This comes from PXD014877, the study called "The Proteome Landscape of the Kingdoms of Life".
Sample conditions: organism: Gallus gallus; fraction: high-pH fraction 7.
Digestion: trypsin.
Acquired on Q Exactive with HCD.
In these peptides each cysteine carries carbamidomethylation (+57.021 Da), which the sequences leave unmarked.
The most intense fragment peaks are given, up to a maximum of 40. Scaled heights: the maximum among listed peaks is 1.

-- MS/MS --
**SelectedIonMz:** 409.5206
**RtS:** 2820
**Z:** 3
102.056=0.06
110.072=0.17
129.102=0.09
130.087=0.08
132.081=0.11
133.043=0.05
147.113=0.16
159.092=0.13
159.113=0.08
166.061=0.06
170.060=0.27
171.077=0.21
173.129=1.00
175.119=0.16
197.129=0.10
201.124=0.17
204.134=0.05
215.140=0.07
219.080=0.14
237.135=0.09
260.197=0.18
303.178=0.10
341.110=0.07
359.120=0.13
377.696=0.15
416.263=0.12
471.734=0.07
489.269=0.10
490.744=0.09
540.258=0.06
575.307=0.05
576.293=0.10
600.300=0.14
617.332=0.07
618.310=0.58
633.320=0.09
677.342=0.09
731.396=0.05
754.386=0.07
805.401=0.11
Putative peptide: DMPEHEEIAR (prob. 0.90)
Formula: C50H79N15O19S
Calculated monoisotopic mass: 1225.5397 Da
Precursor error: +0.2 ppm
Matched intensity: 18%
Bonds covered: 4 of 9
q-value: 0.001
Precursor neutral mass: 1225.540 Da
Stretches of unproven order: D1-M2, P3-E4, E6-A9
Ion assignments: 102.06 (Imm-E); 110.07 (Imm-H); 175.12 (y1); 219.08 (a2); 377.70 (y6^2+); 490.74 (y8^2+); 600.30 (y5-NH3); 617.33 (y5); 754.39 (y6)